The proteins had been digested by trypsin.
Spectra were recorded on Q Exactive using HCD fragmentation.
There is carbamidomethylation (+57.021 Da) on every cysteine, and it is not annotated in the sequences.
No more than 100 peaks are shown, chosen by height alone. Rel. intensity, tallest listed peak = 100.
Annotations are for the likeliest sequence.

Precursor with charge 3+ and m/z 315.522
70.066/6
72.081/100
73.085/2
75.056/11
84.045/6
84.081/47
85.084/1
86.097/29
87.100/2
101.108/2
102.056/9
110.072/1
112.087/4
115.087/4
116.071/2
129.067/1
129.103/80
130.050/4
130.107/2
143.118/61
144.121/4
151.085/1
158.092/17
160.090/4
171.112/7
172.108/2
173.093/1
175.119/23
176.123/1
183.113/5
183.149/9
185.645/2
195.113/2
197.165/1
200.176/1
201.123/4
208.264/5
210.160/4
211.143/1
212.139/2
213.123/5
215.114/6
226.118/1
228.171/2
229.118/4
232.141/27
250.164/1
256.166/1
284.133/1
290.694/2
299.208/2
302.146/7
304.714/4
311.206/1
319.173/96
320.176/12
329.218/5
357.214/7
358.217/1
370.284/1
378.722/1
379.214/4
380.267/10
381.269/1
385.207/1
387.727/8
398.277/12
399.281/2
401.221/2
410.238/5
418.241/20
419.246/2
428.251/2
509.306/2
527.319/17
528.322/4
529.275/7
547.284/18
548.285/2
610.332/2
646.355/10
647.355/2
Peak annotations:
m/z 175.119: y1
m/z 232.141: y2
m/z 319.173: y3
m/z 160.090: y3^2
m/z 418.241: y4
m/z 547.284: y5
m/z 646.355: y6
m/z 387.727: y7^2
m/z 171.112: b2
m/z 299.208: b3
m/z 398.277: b4
m/z 527.319: b5
m/z 357.214: b7^2
m/z 158.092: y1-NH3
m/z 215.114: y2-NH3
m/z 302.146: y3-NH3
m/z 151.085: y3-H2O^2
m/z 529.275: y5-H2O
m/z 378.722: y7-H2O^2
m/z 379.214: y7-NH3^2
m/z 380.267: b4-H2O
m/z 509.306: b5-H2O
m/z 143.118: a2
m/z 370.284: a4
m/z 200.176: int. KV-CO
m/z 201.123: int. VE-CO
m/z 228.171: int. KV
m/z 229.118: int. VE
m/z 72.081: imm(V)
m/z 84.045: imm(E-H2O)
m/z 84.081: imm(K-NH3)
m/z 86.097: imm(L/I)
m/z 101.108: imm(K)
m/z 102.056: imm(E)
m/z 112.087: imm(R-NH3)
m/z 73.085: imm(V) iso1
m/z 85.084: imm(K-NH3) iso1
m/z 87.100: imm(L/I) iso1
m/z 144.121: a2 iso1
m/z 176.123: y1 iso1
m/z 320.176: y3 iso1
m/z 381.269: b4-H2O iso1
m/z 399.281: b4 iso1
m/z 419.246: y4 iso1
m/z 528.322: b5 iso1
m/z 548.285: y5 iso1
m/z 647.355: y6 iso1
Match: GIKVEVSGR, probability 99%
Modified residues: none | Formula: C40H73N13O13 | Monoisotopic mass: 943.5451 Da | Cleavages seen: 7 of 8 | Order taken from the database: G1-I2